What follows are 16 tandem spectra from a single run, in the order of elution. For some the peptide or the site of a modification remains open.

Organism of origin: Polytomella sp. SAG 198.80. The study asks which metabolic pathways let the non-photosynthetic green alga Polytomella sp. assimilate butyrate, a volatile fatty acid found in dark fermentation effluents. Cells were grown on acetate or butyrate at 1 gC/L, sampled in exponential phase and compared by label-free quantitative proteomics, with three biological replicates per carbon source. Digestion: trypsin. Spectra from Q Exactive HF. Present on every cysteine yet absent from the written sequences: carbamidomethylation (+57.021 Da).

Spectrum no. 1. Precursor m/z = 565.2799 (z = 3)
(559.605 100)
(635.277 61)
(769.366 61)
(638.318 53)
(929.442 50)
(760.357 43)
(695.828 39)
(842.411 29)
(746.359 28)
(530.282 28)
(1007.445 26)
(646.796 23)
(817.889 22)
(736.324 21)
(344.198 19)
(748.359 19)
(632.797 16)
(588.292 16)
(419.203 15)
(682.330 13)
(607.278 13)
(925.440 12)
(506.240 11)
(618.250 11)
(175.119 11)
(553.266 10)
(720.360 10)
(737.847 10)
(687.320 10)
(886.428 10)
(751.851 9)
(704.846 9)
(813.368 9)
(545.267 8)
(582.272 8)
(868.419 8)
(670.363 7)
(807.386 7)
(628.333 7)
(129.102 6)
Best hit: RFDSELSGDREVQR - very high, 99%
Modified residues: none; Formula: C69H112N24O26; Calculated monoisotopic mass: 1692.8180 Da; Mass error: -0.1 ppm; Bond coverage: 10 of 13; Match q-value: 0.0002; Protein match: AAA+ ATPase domain-containing protein (PPAR00522_LOCUS22098, A0A7S0VM72); Measured neutral mass: 1692.818 Da
Fragment matches: 175.119 y1, 344.198 y5 2+, 419.203 b3, 506.240 b4, 530.282 y9 2+, 559.605 precursor-NH3 3+, 582.272 b10 2+, 618.250 b5-NH3, 635.277 b5, 638.318 y11 2+, 646.796 b11 2+, 670.363 y5-NH3, 687.320 b12-H2O 2+, 695.828 y12 2+, 748.359 b6, 751.851 b13-NH3 2+, 760.357 b13 2+, 769.366 y13 2+, 842.411 y7-NH3, 929.442 y8-NH3, 1007.445 b9

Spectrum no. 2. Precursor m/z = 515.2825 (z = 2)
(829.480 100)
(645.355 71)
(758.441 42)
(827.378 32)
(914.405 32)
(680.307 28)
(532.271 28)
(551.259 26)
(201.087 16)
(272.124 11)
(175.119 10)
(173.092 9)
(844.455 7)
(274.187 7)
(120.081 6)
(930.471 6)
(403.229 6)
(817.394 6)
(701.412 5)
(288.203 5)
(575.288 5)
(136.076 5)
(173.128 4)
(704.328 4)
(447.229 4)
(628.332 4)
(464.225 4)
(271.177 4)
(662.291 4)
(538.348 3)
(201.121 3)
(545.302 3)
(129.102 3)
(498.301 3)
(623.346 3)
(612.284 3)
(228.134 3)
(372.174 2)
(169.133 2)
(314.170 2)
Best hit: AEALLEEVR - very high, 99%
Modified residues: none; Formula: C44H76N12O16; Calculated monoisotopic mass: 1028.5502 Da; Mass error: +0.2 ppm; Bond coverage: 7 of 8; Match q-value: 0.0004; Protein match: oligopeptidase A (PPAR00522_LOCUS4570, A0A7S0UST3); Measured neutral mass: 1028.550 Da
Fragment matches: 173.092 a2, 175.119 y1, 201.087 b2, 272.124 b3, 274.187 y2, 314.170 internal-EAL, 372.174 internal-LEE, 403.229 y3, 532.271 y4, 628.332 y5-NH3, 645.355 y5, 758.441 y6, 829.480 y7

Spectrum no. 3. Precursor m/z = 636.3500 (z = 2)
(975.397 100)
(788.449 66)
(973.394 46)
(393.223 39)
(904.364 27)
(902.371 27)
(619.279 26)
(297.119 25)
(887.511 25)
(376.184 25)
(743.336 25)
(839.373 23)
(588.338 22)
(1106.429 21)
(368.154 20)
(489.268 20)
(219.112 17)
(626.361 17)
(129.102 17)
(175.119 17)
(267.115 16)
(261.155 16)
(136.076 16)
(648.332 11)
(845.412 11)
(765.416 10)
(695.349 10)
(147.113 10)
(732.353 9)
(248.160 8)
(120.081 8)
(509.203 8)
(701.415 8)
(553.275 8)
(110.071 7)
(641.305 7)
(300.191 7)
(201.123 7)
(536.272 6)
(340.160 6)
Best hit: QNAAVSIVLDNK - very high, 99%
Modified residues: none; Formula: C54H94N16O19; Calculated monoisotopic mass: 1270.6881 Da; Mass error: -2.1 ppm; Bond coverage: 8 of 11; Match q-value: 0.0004; Measured neutral mass: 1270.685 Da
Fragment matches: 129.102 y1-H2O, 147.113 y1, 261.155 y2, 297.119 b3-NH3, 300.191 internal-VSI, 368.154 b4-NH3, 376.184 y3, 489.268 y4, 553.275 b6-H2O, 588.338 y5, 701.415 y6, 765.416 b8-H2O, 788.449 y7, 887.511 y8

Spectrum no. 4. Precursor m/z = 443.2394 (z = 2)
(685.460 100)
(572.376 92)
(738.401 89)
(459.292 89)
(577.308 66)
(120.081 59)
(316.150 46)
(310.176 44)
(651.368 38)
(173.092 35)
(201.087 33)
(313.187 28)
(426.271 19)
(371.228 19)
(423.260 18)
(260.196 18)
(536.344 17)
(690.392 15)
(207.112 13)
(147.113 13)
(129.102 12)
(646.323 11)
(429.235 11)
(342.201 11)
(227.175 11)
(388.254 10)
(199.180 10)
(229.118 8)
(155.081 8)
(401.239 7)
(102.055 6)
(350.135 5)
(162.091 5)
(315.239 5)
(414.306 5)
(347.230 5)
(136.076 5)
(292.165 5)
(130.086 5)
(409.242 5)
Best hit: FSDLLYK - very high, 99%
Modified residues: none; Formula: C43H64N8O12; Calculated monoisotopic mass: 884.4644 Da; Mass error: -0.1 ppm; Bond coverage: 6 of 6; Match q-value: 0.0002; Protein match: H(+)-transporting two-sector ATPase (PPAR00522_LOCUS7494, A0A6U0VAK8); Measured neutral mass: 884.464 Da
Fragment matches: 120.081 Imm-F, 129.102 y1-H2O, 130.086 y1-NH3, 136.076 Imm-Y, 147.113 y1, 207.112 a2, 292.165 y2-H2O, 310.176 y2, 316.150 internal-SDL, 342.201 internal-DLL, 350.135 b3, 423.260 y3, 429.235 internal-SDLL, 536.344 y4, 651.368 y5, 738.401 y6

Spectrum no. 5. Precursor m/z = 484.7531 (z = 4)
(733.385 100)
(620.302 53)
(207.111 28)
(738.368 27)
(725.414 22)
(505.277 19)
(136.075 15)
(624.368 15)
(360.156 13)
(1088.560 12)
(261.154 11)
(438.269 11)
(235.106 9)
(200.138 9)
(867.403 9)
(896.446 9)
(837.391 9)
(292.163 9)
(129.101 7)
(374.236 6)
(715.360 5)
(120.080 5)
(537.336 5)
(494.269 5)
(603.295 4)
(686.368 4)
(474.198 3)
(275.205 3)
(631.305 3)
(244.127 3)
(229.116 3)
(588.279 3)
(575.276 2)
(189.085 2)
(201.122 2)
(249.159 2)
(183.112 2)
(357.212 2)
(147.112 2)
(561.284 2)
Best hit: NISEYKLDTFTSVYKK - high, 90%
Modified residues: none; Formula: C89H138N20O28; Calculated monoisotopic mass: 1934.9989 Da; Mass error: -8.1 ppm; Bond coverage: 7 of 15; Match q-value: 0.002; Protein match: 40S ribosomal protein S7 (PPAR00522_LOCUS22298, A0A7S0YU64); Measured neutral mass: 1934.983 Da
Fragment matches: 120.080 Imm-F, 129.101 y1-H2O, 136.075 Imm-Y, 147.112 y1, 200.138 a2, 275.205 y2, 357.212 internal-KLD, 438.269 y3, 537.336 y4, 624.368 y5, 725.414 y6, 1088.560 y9

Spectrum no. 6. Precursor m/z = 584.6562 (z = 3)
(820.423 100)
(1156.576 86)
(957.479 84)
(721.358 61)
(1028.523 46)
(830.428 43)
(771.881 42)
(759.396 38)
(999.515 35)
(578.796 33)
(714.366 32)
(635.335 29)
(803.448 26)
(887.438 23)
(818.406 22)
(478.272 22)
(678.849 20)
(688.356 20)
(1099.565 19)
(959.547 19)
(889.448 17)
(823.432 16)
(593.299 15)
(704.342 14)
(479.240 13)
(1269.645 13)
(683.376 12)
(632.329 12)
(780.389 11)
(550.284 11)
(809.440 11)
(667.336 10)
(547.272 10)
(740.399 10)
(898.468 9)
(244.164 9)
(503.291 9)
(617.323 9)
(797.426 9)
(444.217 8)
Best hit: VAIIGGGPSGLAAADQLNK - high, 90%
Modified residues: none; Formula: C76H130N22O25; Calculated monoisotopic mass: 1750.9577 Da; Mass error: -6.3 ppm; Bond coverage: 5 of 18; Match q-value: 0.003; Measured neutral mass: 1750.947 Da
Fragment matches: 617.323 y5, 688.356 y6, 759.396 y7, 809.440 b10, 830.428 y8

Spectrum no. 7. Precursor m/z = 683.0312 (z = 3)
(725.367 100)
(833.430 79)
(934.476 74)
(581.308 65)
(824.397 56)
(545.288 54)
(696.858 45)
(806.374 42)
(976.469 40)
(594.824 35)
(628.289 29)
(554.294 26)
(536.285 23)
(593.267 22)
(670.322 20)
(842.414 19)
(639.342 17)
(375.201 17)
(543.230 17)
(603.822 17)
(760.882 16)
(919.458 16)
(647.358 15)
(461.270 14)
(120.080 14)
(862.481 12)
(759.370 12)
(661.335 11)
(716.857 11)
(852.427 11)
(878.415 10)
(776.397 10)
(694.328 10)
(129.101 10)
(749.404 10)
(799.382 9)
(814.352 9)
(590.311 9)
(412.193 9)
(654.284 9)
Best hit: TATVLIDQASLTGESVSVQK - low, 60%; or something unlisted - low, 40%
Measured neutral mass: 2046.072 Da
Fragment matches: 129.101 y1-H2O, 461.270 y4, 833.430 y8, 934.476 y9

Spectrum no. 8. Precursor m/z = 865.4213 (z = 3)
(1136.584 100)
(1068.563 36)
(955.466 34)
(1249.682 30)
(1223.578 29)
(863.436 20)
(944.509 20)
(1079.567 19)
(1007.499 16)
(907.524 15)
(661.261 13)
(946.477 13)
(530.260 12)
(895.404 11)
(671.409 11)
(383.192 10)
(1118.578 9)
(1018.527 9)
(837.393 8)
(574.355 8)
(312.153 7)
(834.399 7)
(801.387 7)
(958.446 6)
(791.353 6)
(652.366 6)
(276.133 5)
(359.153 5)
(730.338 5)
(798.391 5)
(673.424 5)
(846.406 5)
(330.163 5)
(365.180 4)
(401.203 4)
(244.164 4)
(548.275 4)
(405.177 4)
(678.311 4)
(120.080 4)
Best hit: ESLLQNPNYNGDIGGDSFVEVAKK - high, 90%
Modified residues: none; Formula: C113H176N30O40; Calculated monoisotopic mass: 2593.2660 Da; Mass error: -9.2 ppm; Bond coverage: 8 of 23; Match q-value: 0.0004; Protein match: Uncharacterized protein (PPAR00522_LOCUS8810, A0A7S0YEU9); Measured neutral mass: 2593.242 Da
Fragment matches: 120.080 Imm-F, 312.153 b3-H2O, 330.163 b3, 574.355 y5, 673.424 y6, 907.524 y8, 955.466 y18 2+, 1079.567 y10, 1118.578 y11-H2O, 1136.584 y11, 1249.682 y12

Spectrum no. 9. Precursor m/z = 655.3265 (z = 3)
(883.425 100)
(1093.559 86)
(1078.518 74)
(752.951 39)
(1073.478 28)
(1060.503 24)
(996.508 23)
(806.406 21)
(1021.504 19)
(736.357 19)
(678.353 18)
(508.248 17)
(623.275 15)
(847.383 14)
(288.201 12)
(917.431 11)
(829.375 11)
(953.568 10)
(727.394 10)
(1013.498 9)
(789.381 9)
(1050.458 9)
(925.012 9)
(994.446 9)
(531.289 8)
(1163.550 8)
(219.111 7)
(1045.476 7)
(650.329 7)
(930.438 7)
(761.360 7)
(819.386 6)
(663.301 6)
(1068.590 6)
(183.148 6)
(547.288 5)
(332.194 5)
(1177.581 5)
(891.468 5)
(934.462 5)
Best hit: DYLRDPSPEIQMVCLK - high, 90%
Modified residues: only the fixed ones; Formula: C85H138N22O27S2; Calculated monoisotopic mass: 1962.9543 Da; Mass error: +1.7 ppm; Bond coverage: 4 of 15; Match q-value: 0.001; Protein match: VHS domain-containing protein (PPAR00522_LOCUS4431, A0A7S0YBW1); Measured neutral mass: 1962.958 Da
Fragment matches: 650.329 y5, 663.301 b5, 761.360 y6-NH3, 819.386 a7, 829.375 b7-H2O, 847.383 b7, 891.468 y7, 1045.476 a9, 1073.478 b9

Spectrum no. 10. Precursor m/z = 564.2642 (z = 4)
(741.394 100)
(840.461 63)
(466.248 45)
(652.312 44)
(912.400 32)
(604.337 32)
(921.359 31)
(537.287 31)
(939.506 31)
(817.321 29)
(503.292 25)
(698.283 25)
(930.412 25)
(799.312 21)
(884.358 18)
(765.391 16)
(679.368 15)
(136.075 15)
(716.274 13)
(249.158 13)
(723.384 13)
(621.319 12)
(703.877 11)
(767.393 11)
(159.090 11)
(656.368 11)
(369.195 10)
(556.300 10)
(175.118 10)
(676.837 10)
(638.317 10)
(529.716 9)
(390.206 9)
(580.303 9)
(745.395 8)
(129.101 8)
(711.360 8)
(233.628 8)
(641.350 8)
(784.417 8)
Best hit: KHDDMAWEMGNVVHTLTNR - very high, 99%
Modified residues: none; Formula: C95H148N30O30S2; Calculated monoisotopic mass: 2253.0419 Da; Mass error: -6.3 ppm; Bond coverage: 9 of 18; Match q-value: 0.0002; Protein match: 1,4-alpha-glucan branching enzyme (PPAR00522_LOCUS14959, A0A7S0YKA0); Measured neutral mass: 2253.028 Da
Fragment matches: 159.090 Imm-W, 175.118 y1, 390.206 y3, 503.292 y4, 604.337 y5, 621.319 y11 2+, 676.837 y12-H2O 2+, 698.283 b6, 723.384 y6-H2O, 741.394 y6, 840.461 y7, 884.358 b7

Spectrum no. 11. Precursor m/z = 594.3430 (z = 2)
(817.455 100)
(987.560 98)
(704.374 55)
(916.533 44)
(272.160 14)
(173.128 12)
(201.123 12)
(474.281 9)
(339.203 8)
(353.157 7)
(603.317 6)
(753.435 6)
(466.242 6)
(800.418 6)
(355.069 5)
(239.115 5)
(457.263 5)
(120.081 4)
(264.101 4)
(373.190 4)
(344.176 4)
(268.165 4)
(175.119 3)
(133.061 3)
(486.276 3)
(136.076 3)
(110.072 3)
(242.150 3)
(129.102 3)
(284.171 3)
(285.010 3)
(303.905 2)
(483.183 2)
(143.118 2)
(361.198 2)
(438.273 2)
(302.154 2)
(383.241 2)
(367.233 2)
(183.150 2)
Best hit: SLAVLTELWR - very high, 99%
Modified residues: none; Formula: C55H90N14O15; Calculated monoisotopic mass: 1186.6710 Da; Mass error: +0.4 ppm; Bond coverage: 7 of 9; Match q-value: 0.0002; Protein match: Protein SDA1 (PPAR00522_LOCUS18754, A0A7S0VDK8); Measured neutral mass: 1186.671 Da
Fragment matches: 173.128 a2, 175.119 y1, 201.123 b2, 272.160 b3, 361.198 y2, 457.263 internal-LTEL, 474.281 y3, 704.374 y5, 817.455 y6, 987.560 y8

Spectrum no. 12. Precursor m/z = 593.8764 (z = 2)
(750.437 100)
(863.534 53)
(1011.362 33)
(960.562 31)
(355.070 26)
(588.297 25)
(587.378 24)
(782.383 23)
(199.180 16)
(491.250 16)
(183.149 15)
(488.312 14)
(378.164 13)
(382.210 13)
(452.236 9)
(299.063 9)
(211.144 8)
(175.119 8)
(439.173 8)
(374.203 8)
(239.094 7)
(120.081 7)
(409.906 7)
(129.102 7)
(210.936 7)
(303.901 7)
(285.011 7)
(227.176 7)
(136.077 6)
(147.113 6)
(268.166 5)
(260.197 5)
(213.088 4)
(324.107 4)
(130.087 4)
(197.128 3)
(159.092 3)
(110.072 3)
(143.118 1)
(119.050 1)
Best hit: LLPLYVDLIK - very high, 99%
Modified residues: none; Formula: C59H99N11O14; Calculated monoisotopic mass: 1185.7373 Da; Mass error: +0.8 ppm; Bond coverage: 7 of 9; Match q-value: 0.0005; Measured neutral mass: 1185.738 Da
Fragment matches: 129.102 y1-H2O, 130.087 y1-NH3, 136.077 Imm-Y, 147.113 y1, 183.149 internal-LP-CO, 199.180 a2, 211.144 internal-LP, 227.176 b2, 260.197 y2, 378.164 internal-YVD, 488.312 y4, 491.250 internal-LYVD, 587.378 y5, 750.437 y6, 863.534 y7, 960.562 y8

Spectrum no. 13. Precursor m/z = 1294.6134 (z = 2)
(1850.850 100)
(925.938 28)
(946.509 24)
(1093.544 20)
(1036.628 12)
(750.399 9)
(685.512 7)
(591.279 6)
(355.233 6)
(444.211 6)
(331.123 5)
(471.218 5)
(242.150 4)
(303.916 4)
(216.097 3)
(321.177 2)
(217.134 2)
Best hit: NTDLFFPPEFGDDFPVSLQTSSK - high, 90%
Modified residues: none; Formula: C119H170N26O39; Calculated monoisotopic mass: 2587.2118 Da; Mass error: +0.2 ppm; Bond coverage: 8 of 22; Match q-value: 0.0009; Protein match: Clathrin heavy chain (PPAR00522_LOCUS12783, A0A7S0V4E8); Measured neutral mass: 2587.212 Da
Fragment matches: 216.097 b2, 242.150 internal-LQ, 321.177 y3, 331.123 b3, 444.211 b4, 591.279 b5, 750.399 y7, 925.938 y17 2+, 946.509 y9, 1850.850 y17

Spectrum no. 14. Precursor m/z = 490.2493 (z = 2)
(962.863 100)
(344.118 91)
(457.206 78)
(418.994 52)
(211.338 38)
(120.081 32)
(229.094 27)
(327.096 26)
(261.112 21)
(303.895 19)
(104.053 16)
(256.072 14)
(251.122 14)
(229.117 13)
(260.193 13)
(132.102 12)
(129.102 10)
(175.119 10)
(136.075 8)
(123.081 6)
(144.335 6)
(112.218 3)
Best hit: NNDLIFML - high, 95%
Modified residues: none; Formula: C44H70N10O13S; Calculated monoisotopic mass: 978.4845 Da; Mass error: -0.4 ppm; Bond coverage: 4 of 7; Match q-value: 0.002; Protein match: Radial spoke head protein 9 homolog (PPAR00522_LOCUS14047, A0A7S0V3D7); Measured neutral mass: 978.484 Da
Fragment matches: 104.053 Imm-M, 120.081 Imm-F, 132.102 y1, 229.094 b2, 229.117 internal-DL, 327.096 b3-NH3, 344.118 b3, 457.206 b4

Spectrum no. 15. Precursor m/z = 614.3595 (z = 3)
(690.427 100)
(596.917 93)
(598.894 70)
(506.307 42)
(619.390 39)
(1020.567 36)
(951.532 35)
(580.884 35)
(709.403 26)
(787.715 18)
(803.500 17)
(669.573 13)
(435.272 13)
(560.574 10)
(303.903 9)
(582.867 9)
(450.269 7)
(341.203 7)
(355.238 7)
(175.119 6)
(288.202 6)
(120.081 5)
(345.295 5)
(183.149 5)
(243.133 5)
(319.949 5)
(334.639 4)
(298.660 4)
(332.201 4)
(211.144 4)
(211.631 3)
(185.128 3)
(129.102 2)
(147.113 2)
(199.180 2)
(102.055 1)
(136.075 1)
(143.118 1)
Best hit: VDQRPLIESLALAFIR - very high, 99%
Modified residues: none; Formula: C84H141N23O23; Calculated monoisotopic mass: 1840.0571 Da; Mass error: -0.2 ppm; Bond coverage: 9 of 15; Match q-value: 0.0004; Protein match: Uncharacterized protein (PPAR00522_LOCUS418, A0A7S0UNZ0); Measured neutral mass: 1840.057 Da
Fragment matches: 102.055 Imm-E, 120.081 Imm-F, 175.119 y1, 183.149 internal-PL-CO, 185.128 internal-LA, 211.144 internal-PL, 243.133 internal-IE, 288.202 y2, 298.660 b5 2+, 435.272 y3, 506.307 y4, 619.390 y5, 690.427 y6, 709.403 b6, 951.532 b8

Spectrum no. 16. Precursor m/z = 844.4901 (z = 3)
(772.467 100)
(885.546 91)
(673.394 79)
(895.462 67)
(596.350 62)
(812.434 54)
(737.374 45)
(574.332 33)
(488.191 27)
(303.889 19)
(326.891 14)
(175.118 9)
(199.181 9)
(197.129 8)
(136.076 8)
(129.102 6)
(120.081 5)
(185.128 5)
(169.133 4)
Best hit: LLDDRNPAPVLIDTLLVVSQLAR - high, 90%
Modified residues: none; Formula: C113H195N31O34; Calculated monoisotopic mass: 2530.4483 Da; Mass error: +0.1 ppm; Bond coverage: 6 of 22; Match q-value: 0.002; Protein match: non-specific serine/threonine protein kinase (PPAR00522_LOCUS18209, A0A7S0YP90); Measured neutral mass: 2530.448 Da
Fragment matches: 169.133 internal-PV-CO, 175.118 y1, 185.128 internal-LA, 197.129 internal-PV, 199.181 a2, 574.332 y5, 673.394 y6, 772.467 y7, 885.546 y8, 895.462 b8